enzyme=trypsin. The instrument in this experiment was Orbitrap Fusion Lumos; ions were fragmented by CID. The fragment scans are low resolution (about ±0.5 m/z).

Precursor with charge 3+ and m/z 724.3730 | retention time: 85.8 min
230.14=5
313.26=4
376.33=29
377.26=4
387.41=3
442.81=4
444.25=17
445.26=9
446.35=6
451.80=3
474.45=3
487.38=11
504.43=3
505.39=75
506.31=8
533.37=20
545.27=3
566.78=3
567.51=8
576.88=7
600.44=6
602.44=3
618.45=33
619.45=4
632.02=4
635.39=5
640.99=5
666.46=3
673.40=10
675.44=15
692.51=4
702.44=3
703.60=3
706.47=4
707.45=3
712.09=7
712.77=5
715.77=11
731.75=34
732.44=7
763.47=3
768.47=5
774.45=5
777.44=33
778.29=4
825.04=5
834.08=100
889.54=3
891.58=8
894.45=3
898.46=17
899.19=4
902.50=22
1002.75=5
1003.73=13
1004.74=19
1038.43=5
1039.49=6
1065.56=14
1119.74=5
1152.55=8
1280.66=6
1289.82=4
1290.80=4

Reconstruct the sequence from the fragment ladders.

The uncharged mass of the precursor at m/z 724.3730 (3+) is 2170.097 Da.

From the C-terminus, the y series, with water plus one proton (19.018) as its origin:
y1 376.33: +357.31 = K(+229.16)
y2 505.39: +129.06 = E
y3 618.45: +113.06 = L/I
y4 731.75: +113.30 = L/I
y5 891.58: +159.83 = C(+57.02)
From the final y ion to the whole peptide (MH+): 1279.52 = an unassigned stretch

The b series is read from the N-terminus and starts from a proton (1.007):
b? 545.27: +544.26 = a gap consistent with E + W, after taking off the terminal +229.16
b? 673.40: +128.13 = Q
b? 774.45: +101.05 = T
b? 902.50: +128.05 = Q
b? 1065.56: +163.06 = Y
b? 1152.55: +86.99 = S
b? 1280.66: +128.11 = Q

These singly charged ions give only part of the sequence: {544.26}QTQYSQC(cam)LLEK(tmt). Read L as L or I.

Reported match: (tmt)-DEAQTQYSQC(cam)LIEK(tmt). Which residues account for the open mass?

544.26 Da is (tmt)-DEA, whose residues add up to 544.270.
Total: 2170.098 Da calculated, 2170.097 Da from the precursor.

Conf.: almost certain
Fragment matches: 376.33 is y1; 505.39 is y2; 618.45 is y3; 731.75 is y4; 891.58 is y5; 635.39 is y8++; 545.27 is b3; 673.40 is b4; 774.45 is b5; 902.50 is b6; 1065.56 is b7; 533.37 is b7++; 1152.55 is b8; 576.88 is b8++; 1280.66 is b9; 640.99 is b9++; 777.44 is b11++; 834.08 is b12++; 898.46 is b13++; 487.38 is y2-H2O; 600.44 is y3-H2O; 768.47 is b11-H2O++; 825.04 is b12-H2O++; 889.54 is b13-H2O++; 377.26 is y1 13C; 506.31 is y2 13C; 619.45 is y3 13C